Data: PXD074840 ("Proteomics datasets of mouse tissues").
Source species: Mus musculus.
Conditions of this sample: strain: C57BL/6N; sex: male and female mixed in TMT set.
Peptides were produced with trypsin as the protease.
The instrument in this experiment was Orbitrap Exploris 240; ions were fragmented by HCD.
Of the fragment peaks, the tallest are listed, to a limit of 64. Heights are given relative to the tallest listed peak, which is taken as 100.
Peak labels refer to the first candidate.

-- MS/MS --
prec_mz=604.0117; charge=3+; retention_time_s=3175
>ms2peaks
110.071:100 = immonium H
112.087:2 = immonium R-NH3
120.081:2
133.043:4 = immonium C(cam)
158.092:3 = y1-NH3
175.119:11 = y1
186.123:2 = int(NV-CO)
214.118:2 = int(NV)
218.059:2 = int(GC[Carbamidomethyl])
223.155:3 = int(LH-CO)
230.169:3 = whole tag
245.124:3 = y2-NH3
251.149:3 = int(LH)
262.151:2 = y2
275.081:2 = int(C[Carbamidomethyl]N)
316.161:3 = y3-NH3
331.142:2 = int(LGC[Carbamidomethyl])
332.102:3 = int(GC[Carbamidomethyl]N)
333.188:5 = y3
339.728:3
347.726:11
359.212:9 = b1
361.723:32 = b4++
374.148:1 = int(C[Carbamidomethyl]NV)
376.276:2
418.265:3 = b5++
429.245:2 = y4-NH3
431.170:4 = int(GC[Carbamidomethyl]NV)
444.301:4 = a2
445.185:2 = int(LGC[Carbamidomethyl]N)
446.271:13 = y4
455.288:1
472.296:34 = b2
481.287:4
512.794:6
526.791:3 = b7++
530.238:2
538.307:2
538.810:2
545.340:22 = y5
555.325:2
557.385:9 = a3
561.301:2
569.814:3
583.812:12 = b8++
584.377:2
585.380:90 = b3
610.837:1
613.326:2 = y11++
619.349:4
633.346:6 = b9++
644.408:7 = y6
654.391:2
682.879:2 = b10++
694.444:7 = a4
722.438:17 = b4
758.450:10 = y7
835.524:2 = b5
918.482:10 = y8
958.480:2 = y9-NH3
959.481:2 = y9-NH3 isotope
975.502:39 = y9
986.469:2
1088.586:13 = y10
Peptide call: [TMT6plex]-ELLHLGC[Carbamidomethyl]NVVIASR
Reliability: almost certain, 99%
PTMs: a TMT 6/10/11-plex tag on the N-terminus and carbamidomethylation on C7 | Elemental formula: C76[13C]4H137N22[15N]O22S | Monoisotopic mass: 1809.0134 Da | Precursor mass error: -0.1 ppm | Intensity explained: 91% | Backbone bonds with an ion: 13 of 13 | Residues the ladder does not order: none